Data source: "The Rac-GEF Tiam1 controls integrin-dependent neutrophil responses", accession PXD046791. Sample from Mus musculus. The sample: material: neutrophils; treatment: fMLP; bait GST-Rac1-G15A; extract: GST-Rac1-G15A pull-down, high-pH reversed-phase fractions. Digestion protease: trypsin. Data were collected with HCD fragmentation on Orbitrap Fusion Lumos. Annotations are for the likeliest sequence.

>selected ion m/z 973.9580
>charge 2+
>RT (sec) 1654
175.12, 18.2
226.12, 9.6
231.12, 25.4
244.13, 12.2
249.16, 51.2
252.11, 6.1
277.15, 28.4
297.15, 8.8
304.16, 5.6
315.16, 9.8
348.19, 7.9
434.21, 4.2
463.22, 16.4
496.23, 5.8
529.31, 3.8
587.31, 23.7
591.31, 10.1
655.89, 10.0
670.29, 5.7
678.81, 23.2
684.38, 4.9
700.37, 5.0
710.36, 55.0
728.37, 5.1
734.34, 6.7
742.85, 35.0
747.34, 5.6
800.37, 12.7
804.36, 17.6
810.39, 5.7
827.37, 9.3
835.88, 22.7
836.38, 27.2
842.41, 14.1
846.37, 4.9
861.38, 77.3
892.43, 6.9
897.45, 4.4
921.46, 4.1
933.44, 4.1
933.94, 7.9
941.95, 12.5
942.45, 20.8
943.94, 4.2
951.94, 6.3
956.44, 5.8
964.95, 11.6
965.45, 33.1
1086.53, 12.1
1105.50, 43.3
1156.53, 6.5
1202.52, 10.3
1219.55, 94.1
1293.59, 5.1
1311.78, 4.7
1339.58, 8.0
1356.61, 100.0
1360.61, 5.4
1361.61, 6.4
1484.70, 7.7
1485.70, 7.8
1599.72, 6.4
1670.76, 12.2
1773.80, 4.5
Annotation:
y1 +R: 175.12
y2 +E: 304.16
y4 +PK(+58.01): 587.31
y5 +C(+57.02): 747.34
y6 +G: 804.36
y7 +G: 861.38
y9 +ML: 1105.50
y10 +N: 1219.55
y11 +H: 1356.61
y11^2: 678.81
y12 +K: 1484.70
y12^2: 742.85
y13 +D: 1599.72
y13^2: 800.37
y14 +A: 1670.76
y14^2: 835.88
y15^2 +I: 892.43
b2 +YI: 277.15
b3 +A: 348.19
b4 +D: 463.22
b5 +K: 591.31
b6 +H: 728.37
b7 +N: 842.41
b9 +ML: 1086.53
b12 +GGC(+57.02): 1360.61
y10-NH3: 1202.52
y11-NH3: 1339.58
y11-NH3^2: 670.29
y12-NH3^2: 734.34
y14-NH3^2: 827.37
b6-H2O: 710.36
a2: 249.16
a6: 700.37
parent-H2O^2: 964.95
parent-NH3^2: 965.45
DK internal: 244.13
HN internal: 252.11
ADK internal: 315.16
HNML internal: 496.23
y14^2 iso1: 836.38
b12 iso1: 1361.61
y12 iso1: 1485.70
Candidates, best first:
- YIADKHNMLGGC(+57.02)PK(+58.01)ER - moderate, 75%